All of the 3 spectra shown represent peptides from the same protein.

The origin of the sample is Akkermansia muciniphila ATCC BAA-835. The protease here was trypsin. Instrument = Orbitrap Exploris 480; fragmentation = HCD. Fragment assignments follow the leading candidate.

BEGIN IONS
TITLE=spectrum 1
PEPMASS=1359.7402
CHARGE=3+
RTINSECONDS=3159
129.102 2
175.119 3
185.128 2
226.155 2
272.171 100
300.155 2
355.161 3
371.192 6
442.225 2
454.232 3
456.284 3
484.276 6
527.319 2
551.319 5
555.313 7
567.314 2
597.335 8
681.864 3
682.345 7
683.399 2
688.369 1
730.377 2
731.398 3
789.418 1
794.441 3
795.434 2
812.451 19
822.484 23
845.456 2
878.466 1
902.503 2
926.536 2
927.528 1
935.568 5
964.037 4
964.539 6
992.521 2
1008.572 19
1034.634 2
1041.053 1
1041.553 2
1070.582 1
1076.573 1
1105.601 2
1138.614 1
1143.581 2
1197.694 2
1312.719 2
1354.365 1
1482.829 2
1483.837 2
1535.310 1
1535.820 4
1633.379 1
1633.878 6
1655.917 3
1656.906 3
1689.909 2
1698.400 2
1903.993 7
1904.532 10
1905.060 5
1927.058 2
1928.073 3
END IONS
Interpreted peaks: 175.119 (y1), 272.171 (y2), 597.335 (y5), 822.484 (y7), 935.568 (y8), 1034.634 (y9), 1197.694 (y10), 1312.719 (y11), 1482.829 (y13), 1927.058 (y17), 964.037 (y17++), 1535.310 (y28++), 1633.379 (y30++), 185.128 (b2), 371.192 (b4), 484.276 (b5), 555.313 (b6), 812.451 (b8), 1008.572 (b10), 681.864 (b13++), 731.398 (b14++), 1689.909 (b16), 845.456 (b16++), 794.441 (b8-H2O), 456.284 (a5), 527.319 (a6), 226.155 (int(PK)), 300.155 (int(LAD)), 355.161 (int(PQE)), 454.232 (int(VPQE)), 551.319 (int(PKPID)), 567.314 (int(PQEVI)), 682.345 (int(PQEVID)), 964.539 (y17++ isotope), 1483.837 (y13 isotope), 1535.820 (y28++ isotope), 1928.073 (y17 isotope)
Putative IDs:
- ALADLAKEPVPQEVIDLYGGAPLSFGIDYVIPKPIDPR (confident)

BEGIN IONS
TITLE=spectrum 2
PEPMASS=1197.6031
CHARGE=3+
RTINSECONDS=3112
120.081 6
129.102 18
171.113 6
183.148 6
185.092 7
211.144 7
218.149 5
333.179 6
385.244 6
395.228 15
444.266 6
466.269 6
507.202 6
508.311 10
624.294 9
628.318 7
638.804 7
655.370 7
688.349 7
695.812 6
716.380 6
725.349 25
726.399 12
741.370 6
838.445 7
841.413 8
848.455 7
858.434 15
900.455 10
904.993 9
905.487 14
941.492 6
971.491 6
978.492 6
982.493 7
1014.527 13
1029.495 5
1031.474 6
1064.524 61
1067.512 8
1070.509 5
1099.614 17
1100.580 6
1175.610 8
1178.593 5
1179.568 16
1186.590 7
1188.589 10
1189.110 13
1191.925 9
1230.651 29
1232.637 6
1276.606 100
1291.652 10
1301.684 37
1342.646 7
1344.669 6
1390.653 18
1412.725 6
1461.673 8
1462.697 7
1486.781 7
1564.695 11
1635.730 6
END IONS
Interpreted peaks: 218.149 (y2), 333.179 (y3), 624.294 (y5), 725.349 (y6), 838.445 (y7), 1064.524 (y9), 1179.568 (y10), 1276.606 (y11), 638.804 (y11++), 1390.653 (y12), 1461.673 (y13), 1564.695 (y14), 1635.730 (y15), 1178.593 (y32+++), 171.113 (b2), 385.244 (b4), 628.318 (b6), 858.434 (b8), 1099.614 (b10), 1230.651 (b11), 1301.684 (b12), 848.455 (b16++), 904.993 (b17++), 129.102 (y1-H2O), 741.370 (b7-H2O), 841.413 (b8-NH3), 1191.925 (prec-NH3+++), 183.148 (int(PI-CO)), 185.092 (int(PS)), 211.144 (int(PI)), 395.228 (int(PSPI)), 444.266 (int(KLMA)), 508.311 (int(PSPII)), 120.081 (imm(F))
Putative IDs:
- GLLTQDMVKLMAPSPIIFACANPDPEITYQDAK (confident)

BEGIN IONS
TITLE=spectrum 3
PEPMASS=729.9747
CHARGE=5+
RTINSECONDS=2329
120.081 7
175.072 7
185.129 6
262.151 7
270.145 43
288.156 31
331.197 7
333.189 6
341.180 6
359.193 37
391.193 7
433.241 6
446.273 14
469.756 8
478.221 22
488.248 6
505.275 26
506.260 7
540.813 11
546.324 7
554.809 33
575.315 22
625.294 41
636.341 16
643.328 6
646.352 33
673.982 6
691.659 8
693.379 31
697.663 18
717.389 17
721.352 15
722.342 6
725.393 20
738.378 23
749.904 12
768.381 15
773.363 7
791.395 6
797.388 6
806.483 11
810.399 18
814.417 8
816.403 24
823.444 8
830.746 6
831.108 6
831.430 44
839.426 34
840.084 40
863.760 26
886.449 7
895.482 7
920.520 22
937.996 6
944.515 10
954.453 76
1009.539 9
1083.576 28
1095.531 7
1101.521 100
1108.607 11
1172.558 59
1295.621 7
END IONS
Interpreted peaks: 333.189 (y3), 446.273 (y4), 575.315 (y5), 288.156 (y5++), 646.352 (y6), 717.389 (y7), 359.193 (y7++), 831.430 (y8), 944.515 (y9), 773.363 (b6), 886.449 (b7), 673.982 (b17+++), 697.663 (b18+++), 1095.531 (b19++), 768.381 (b20+++), 797.388 (b21+++), 816.403 (b22+++), 840.084 (b23+++), 863.760 (b24+++), 814.417 (y8-NH3), 120.081 (imm(F))
Putative IDs:
- LREEMNIPVFHDDQHGTAVISGAALLNAAELTGR (confident)
Probably mixed in: SSLAFDTLFSESR (2+, m/z 730.35): 175.072 (b2), 262.151 (y2), 391.193 (y3), 506.260 (b5), 625.294 (y5), 738.378 (y6), 839.426 (y7), 954.453 (y8), 1101.521 (y9), 1172.558 (y10)

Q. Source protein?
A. Malate dehydrogenase (Oxaloacetate-decarboxylating) (NADP(+)) (Amuc_2106, B2UPN7).

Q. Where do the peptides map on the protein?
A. LREEMNIPVFHDDQHGTAVISGAALLNAAELTGR (150-183), GLLTQDMVKLMAPSPIIFACANPDPEITYQDAK (264-296), ALADLAKEPVPQEVIDLYGGAPLSFGIDYVIPKPIDPR (347-384).

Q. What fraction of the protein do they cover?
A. 105 of 436 residues (24%).